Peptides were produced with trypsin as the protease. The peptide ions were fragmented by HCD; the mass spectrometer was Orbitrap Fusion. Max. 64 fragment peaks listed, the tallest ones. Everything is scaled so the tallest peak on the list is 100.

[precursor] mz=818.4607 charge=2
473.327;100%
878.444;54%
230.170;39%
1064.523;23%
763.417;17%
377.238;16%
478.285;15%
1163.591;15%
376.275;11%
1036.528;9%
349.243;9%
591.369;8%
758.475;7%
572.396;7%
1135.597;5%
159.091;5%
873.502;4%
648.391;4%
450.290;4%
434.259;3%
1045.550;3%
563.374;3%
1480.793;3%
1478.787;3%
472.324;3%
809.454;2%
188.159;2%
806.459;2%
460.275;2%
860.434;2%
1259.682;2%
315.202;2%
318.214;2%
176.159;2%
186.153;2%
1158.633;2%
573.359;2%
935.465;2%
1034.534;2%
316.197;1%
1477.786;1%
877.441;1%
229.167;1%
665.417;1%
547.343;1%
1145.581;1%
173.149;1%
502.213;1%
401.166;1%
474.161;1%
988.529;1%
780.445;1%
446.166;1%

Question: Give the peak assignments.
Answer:
* 376.275 = y1
* 473.327 = y2
* 572.396 = y3
* 758.475 = y4
* 873.502 = y5
* 988.529 = y6
* 1045.550 = y7
* 1158.633 = y8
* 1259.682 = y9
* 377.238 = b1
* 478.285 = b2
* 591.369 = b3
* 648.391 = b4
* 763.417 = b5
* 878.444 = b6
* 1064.523 = b7
* 1163.591 = b8
* 460.275 = b2-18
* 573.359 = b3-18
* 860.434 = b6-18
* 1145.581 = b8-18
* 349.243 = a1
* 450.290 = a2
* 563.374 = a3
* 1036.528 = a7
* 1135.597 = a8
* 809.454 = prec-18^2
* 401.166 = internal LGDD
* 474.161 = internal GDDW
* 159.091 = immonium W
* 230.170 = intact tag

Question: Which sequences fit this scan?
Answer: [TMT6plex]-FTLGDDWVPK[TMT6plex]
Certainty: very high

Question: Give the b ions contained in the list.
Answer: b1, b2, b3, b4, b5, b6, b7 and b8.

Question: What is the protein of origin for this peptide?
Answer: Ubiquitin carboxyl-terminal hydrolase (Usp5, Q9VZU7), residues 578 to 587.

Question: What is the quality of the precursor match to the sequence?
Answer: Calculated m/z 818.4610 implies an error of -0.3 ppm.

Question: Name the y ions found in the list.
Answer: y1, y2, y3, y4, y5, y6, y7, y8 and y9.